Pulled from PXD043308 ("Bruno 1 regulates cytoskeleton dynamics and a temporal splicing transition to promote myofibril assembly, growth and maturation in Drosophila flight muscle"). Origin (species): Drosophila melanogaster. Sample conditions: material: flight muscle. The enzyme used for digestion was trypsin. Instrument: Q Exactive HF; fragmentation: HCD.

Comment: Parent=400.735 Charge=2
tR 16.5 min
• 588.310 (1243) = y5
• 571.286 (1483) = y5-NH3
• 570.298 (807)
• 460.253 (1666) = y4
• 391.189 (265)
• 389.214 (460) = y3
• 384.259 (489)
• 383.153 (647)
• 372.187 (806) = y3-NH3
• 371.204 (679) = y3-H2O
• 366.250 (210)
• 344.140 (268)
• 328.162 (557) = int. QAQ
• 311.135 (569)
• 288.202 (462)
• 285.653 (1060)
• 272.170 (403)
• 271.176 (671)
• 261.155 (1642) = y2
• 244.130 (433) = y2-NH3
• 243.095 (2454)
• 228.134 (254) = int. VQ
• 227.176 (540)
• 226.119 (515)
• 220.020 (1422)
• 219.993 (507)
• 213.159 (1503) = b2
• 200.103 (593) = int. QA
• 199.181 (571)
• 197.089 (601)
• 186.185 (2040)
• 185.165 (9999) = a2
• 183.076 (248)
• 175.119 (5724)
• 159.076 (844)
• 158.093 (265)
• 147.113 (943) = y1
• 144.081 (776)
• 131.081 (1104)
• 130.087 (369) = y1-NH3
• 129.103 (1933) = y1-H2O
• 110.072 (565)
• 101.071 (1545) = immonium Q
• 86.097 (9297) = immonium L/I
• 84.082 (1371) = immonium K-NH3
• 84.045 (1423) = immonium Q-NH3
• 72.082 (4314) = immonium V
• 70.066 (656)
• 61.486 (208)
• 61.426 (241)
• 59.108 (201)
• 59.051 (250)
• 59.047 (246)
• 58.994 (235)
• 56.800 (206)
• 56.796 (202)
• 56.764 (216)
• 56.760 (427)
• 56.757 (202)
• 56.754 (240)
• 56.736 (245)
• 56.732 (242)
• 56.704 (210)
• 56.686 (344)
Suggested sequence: LVQAQNK, probability 0.99
Modifications: none; Share of listed intensity explained: 60%; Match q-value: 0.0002; Species: Drosophila melanogaster; Precursor neutral mass: 799.455 Da